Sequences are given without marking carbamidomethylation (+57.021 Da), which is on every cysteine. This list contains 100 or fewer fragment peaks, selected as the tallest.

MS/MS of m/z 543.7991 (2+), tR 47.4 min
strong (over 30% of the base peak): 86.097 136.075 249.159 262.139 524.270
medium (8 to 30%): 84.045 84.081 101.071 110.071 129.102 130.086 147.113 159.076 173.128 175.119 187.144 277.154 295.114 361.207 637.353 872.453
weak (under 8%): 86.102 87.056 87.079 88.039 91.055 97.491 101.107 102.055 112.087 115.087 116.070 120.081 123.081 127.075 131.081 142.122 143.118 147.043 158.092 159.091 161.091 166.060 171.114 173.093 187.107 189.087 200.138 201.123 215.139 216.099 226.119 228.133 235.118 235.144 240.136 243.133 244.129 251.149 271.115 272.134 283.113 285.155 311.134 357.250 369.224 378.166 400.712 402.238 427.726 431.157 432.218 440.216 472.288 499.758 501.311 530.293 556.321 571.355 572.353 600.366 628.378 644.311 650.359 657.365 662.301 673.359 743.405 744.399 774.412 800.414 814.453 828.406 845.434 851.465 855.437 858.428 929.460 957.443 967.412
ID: TIQAQLQER - high, 98%
PTMs: none; Calculated mass: 1085.5829 Da; Explained intensity: 19%; Cleavages seen: 5 of 8; Protein match: Unconventional myosin-Vb (Myo5b, P21271); Species: Mus musculus; Observed mass: 1085.584 Da; Order taken from the database: T1-I2, Q5-L6, Q7-E8
Explained peaks: 175.119 y1, 432.218 y3, 673.359 y5, 744.399 y6, 872.453 y7, 215.139 b2, 158.092 y1-NH3, 855.437 y7-NH3, 427.726 y7-H2O^2, 187.144 a2, 84.045 immonium E-H2O, 86.097 immonium L/I, 101.071 immonium Q, 102.055 immonium E, 112.087 immonium R-NH3
Apparently also in the isolation window: SAADDGVSPLR, 2+, precursor 544.27. Ions: 159.076 b2, 472.288 y4, 571.355 y5, 628.378 y6, 743.405 y7, 858.428 y8, 929.460 y9

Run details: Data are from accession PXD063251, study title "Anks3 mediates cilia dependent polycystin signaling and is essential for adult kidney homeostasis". The sample was prepared from Mus musculus. Conditions of this sample: strain: Pkd1 flox/flox; Pax8rtTA; TetOCre; material: primary kidney cell culture; extract: anti-Anks3 immunoprecipitate, 75 kDa gel band. Enzyme used for proteolysis: trypsin. The mass spectrometer used for acquisition was Q Exactive Plus.